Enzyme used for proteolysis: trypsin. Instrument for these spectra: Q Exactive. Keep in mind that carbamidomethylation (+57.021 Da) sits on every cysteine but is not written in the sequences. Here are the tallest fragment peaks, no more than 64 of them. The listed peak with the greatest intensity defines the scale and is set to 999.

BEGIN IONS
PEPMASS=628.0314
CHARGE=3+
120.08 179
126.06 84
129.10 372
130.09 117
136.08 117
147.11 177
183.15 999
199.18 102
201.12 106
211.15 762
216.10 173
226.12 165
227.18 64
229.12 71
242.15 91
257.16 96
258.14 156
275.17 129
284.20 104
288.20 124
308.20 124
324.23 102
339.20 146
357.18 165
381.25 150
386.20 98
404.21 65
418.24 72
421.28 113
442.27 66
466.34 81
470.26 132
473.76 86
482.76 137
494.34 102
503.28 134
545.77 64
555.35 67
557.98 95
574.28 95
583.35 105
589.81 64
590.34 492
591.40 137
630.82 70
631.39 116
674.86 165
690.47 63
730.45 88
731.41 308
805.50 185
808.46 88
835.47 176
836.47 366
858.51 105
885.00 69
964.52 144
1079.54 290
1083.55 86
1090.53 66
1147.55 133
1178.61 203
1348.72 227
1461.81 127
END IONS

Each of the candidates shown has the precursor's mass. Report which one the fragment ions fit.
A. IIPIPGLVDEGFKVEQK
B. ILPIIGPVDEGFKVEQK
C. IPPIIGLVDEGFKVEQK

(C)
Compare the matched b and y ions: 16 for A, 14 for B and 20 for C.

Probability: 99%
Peak annotations:
imm. F 120.08
y_1-H2O 129.10
y_1-NH3 130.09
y_1 147.11
a_2 183.15
internal II-CO 199.18
internal VE-CO 201.12
b_2 211.15
internal II 227.18
internal VE 229.12
y_2-H2O 257.16
y_2-NH3 258.14
y_2 275.17
internal IIG 284.20
b_3 308.20
internal PII 324.23
internal VEQ 357.18
internal PIIG 381.25
y_3-H2O 386.20
y_3 404.21
y_7++ 418.24
b_4 421.28
y_8-H2O++ 473.76
y_8++ 482.76
internal PIIGL 494.34
y_4 503.28
y_15+++ 557.98
y_10++ 589.81
y_16+++ 590.34
y_12++ 674.86
y_13++ 731.41
y_7 835.47
y_15++ 836.47
y_16++ 885.00
y_8 964.52
y_9 1079.54
y_10 1178.61
y_12 1348.72
y_13 1461.81